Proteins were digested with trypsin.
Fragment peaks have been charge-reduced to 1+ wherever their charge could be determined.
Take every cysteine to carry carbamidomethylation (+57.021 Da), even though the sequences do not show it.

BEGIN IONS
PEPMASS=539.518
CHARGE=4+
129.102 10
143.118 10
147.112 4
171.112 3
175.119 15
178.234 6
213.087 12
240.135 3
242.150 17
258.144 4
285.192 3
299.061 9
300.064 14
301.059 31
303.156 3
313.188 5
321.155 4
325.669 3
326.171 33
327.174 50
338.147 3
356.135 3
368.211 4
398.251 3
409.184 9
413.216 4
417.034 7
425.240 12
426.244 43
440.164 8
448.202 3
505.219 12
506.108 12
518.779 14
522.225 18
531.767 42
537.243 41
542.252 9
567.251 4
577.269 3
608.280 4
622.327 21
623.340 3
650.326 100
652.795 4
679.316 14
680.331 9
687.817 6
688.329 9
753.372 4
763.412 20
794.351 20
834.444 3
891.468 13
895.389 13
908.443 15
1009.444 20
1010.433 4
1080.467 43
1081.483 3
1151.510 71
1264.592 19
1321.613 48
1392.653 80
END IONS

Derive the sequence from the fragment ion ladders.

From precursor m/z 539.518 and charge 4+, the neutral mass comes to 2154.043 Da.

y ions, from the C-terminus, starting at water plus a proton (19.018):
y1 147.112: +128.094 = K
y3 413.216: +266.104 = a gap consistent with E + H
y4 542.252: +129.036 = E
y5 679.316: +137.064 = H
y6 794.351: +115.035 = D
y7 895.389: +101.038 = T
y8 1009.444: +114.055 = N
y9 1080.467: +71.023 = A
y10 1151.510: +71.043 = A
y11 1264.592: +113.082 = L/I
y12 1321.613: +57.021 = G
y13 1392.653: +71.040 = A
MH+ exceeds the last y ion by 762.40, corresponding to a gap that this step does not resolve

b series | from N-terminus | start H+ (1.007):
b ion 338.147: +337.140 = a gap that this step does not resolve
b ion 409.184: +71.037 = A
b ion 537.243: +128.059 = Q
b ion 650.326: +113.083 = L/I
b ion 763.412: +113.086 = L/I
b ion 834.444: +71.032 = A
b ion 891.468: +57.024 = G

These singly charged ions give only part of the sequence: [gap 337.140]AQLLAGLAANTDHE[gap 266.104]K. I and L are not distinguished.

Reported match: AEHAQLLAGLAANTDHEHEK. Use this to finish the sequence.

- AEH: calculated 337.139, observed 337.140
- HE: calculated 266.102, observed 266.104
Whole peptide: calculated 2154.045 Da, measured 2154.043.

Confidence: 0.99
Assigned peaks: 129.102: y1-H2O+, 143.118: int GL-CO, 147.112: y1+, 171.112: int GL, 242.150: int QL, 258.144: y2-H2O+, 313.188: int AQL, 325.669: b6++, 338.147: b3+, 409.184: b4+, 413.216: y3+, 448.202: y7++, 505.219: y8++, 537.243: b5+, 542.252: y4+, 567.251: y10-H2O++, 622.327: b13-NH3++, 650.326: b6+, 652.795: y12-NH3++, 679.316: y5+, 687.817: y13-H2O++, 688.329: y13-NH3++, 753.372: y14++, 763.412: b7+, 794.351: y6+, 834.444: b8+, 891.468: b9+, 895.389: y7+, 1009.444: y8+, 1080.467: y9+, 1151.510: y10+, 1264.592: y11+, 1321.613: y12+, 1392.653: y13+